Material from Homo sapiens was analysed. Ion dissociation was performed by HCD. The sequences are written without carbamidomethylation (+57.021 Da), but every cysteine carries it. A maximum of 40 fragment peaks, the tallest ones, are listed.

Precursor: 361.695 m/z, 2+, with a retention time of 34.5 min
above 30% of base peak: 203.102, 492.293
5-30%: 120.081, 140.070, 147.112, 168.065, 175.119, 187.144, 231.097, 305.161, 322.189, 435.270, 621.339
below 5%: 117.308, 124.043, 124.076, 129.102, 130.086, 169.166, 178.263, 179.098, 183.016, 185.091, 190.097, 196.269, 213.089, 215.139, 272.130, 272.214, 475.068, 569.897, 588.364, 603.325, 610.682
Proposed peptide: TEGLFR (50%); else TEGIFR (50%)
Fragment assignments, assuming the first: 120.081 [Imm-F] | 175.119 [y1] | 203.102 [a2] | 213.089 [b2-H2O] | 231.097 [b2] | 305.161 [y2-NH3] | 322.189 [y2] | 435.270 [y3] | 492.293 [y4] | 603.325 [y5-H2O] | 621.339 [y5]